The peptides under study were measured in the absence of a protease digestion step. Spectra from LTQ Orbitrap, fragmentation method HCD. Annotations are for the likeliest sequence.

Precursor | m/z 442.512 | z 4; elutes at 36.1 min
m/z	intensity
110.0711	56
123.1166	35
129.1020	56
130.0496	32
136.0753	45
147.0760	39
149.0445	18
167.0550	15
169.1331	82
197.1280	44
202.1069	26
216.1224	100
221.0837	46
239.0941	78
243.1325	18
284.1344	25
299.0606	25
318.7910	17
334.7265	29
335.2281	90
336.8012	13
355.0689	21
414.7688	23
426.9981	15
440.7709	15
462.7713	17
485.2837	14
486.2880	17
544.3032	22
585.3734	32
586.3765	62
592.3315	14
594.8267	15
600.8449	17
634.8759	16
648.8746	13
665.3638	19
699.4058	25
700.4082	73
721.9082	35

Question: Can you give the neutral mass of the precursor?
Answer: Evaluating 4 × (m/z − 1.00728) gives 1766.019 Da.

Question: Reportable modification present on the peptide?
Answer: No modification to report.

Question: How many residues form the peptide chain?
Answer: 15 residues long.

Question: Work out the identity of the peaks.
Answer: 147.0760 is y1; 284.1344 is y2; 462.7713 is y8^2; 544.3032 is y9^2; 600.8449 is y10^2; 665.3638 is y11^2; 721.9082 is y12^2; 130.0496 is y1-NH3; 592.3315 is y10-NH3^2; 110.0711 is Imm-H; 136.0753 is Imm-Y

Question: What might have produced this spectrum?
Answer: KPVIELYKSRGVLHQ 0.99

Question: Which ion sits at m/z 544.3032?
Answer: You are looking at y9^2 at m/z 544.3032, which corresponds to the last 9 residues (YKSRGVLHQ), charge 2+.